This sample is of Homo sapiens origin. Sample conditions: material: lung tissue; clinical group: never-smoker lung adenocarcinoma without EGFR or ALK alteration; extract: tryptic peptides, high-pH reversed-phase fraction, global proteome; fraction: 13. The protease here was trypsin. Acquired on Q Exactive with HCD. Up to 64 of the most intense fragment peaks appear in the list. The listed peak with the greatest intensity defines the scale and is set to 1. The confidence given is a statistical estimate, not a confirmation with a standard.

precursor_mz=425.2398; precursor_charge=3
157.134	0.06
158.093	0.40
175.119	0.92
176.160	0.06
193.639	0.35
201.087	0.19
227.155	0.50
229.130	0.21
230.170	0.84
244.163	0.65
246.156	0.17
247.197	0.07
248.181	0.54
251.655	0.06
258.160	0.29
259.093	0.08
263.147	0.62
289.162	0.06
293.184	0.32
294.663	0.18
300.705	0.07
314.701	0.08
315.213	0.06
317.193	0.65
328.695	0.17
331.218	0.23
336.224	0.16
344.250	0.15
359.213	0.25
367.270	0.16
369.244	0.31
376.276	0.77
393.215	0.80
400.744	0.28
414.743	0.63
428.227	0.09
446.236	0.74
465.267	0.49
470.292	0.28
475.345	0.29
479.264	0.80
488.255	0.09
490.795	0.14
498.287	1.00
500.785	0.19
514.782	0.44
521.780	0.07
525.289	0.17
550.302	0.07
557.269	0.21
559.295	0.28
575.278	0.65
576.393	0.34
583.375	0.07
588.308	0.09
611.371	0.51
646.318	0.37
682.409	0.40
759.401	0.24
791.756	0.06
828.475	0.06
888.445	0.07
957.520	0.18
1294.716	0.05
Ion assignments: 158.093: y1-NH3, 175.119: y1, 229.130: y2-NH3, 230.170: tag ion, 246.156: y2, 258.160: b2++, 317.193: y3, 331.218: a1, 359.213: b1, 414.743: b5++, 428.227: y4-H2O, 446.236: y4, 479.264: b6++, 498.287: b2-NH3, 514.782: b7++, 550.302: b8++, 759.401: y7, 828.475: b5, 957.520: b6
Best match: [+229.1629]-EREALEAAR
How sure: 0.99
Runners-up: -
Precursor mass error: -1.0 ppm
Matched intensity: 42%
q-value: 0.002
Protein match: Unconventional myosin-IXb (MYO9B, Q13459)
Position in protein: 1058-1066
Neutral mass: 1272.698 Da